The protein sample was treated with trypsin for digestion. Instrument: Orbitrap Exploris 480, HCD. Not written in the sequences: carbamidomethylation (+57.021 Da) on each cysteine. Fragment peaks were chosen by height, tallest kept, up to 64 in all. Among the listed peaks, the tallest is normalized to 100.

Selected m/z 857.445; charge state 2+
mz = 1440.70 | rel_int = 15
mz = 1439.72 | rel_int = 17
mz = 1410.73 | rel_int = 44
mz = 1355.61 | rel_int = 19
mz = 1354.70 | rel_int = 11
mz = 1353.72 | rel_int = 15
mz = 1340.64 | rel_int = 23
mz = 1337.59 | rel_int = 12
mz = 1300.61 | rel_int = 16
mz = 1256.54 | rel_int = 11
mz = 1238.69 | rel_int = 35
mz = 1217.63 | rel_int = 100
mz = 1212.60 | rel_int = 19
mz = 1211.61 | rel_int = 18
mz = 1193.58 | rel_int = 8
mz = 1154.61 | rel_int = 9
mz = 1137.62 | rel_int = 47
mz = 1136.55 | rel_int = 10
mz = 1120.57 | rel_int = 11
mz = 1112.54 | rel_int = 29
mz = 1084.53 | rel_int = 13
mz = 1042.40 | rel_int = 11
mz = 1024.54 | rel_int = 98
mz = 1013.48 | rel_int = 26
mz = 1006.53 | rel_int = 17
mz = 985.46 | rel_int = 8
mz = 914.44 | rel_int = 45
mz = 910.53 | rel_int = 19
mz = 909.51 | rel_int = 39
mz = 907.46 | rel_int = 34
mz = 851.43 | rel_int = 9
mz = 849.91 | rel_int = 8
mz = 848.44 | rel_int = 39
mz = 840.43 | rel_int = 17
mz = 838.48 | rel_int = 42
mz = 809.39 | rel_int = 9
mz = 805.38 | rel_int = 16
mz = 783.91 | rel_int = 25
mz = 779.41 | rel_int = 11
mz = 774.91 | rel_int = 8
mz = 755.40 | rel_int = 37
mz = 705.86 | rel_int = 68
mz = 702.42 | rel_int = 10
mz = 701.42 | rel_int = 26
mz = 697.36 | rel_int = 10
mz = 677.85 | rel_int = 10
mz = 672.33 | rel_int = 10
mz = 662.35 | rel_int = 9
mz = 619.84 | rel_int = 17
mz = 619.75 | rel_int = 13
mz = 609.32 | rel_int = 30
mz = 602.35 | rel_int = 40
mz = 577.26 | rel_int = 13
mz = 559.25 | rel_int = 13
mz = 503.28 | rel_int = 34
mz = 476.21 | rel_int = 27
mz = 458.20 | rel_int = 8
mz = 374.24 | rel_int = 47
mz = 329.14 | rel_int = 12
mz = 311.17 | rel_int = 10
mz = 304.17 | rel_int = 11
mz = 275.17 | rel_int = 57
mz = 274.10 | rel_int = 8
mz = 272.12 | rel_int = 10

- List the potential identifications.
  FGVGDTIDAHVVEVGAK - very strong, 99%

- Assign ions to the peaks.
  y3: 275.17
y4: 374.24
y5: 503.28
y6: 602.35
y7: 701.42
y8: 838.48
y9: 909.51
y10: 1024.54
y11: 1137.62
y12: 1238.69
y12++: 619.84
y13: 1353.72
y14: 1410.73
y14++: 705.86
y15++: 755.40
y16++: 783.91
b3: 304.17
b5: 476.21
b6: 577.26
b8: 805.38
b10: 1013.48
b11: 1112.54
b12: 1211.61
b13: 1340.64
b14: 1439.72
y10-H2O: 1006.53
y14-NH3++: 697.36
y16-H2O++: 774.91
b5-H2O: 458.20
b6-H2O: 559.25
b7-H2O: 672.33
b12-H2O: 1193.58
precursor-H2O++: 848.44
internal VGD: 272.12
internal GDT: 274.10
internal GVGD: 329.14
Probably co-isolated: GTGMNHDGASGGLTVPNVGAQEALYR [z=3] - y6 779.41, y8 907.46, b12 1042.40, y10 1120.57, y11 1217.63, b14 1256.54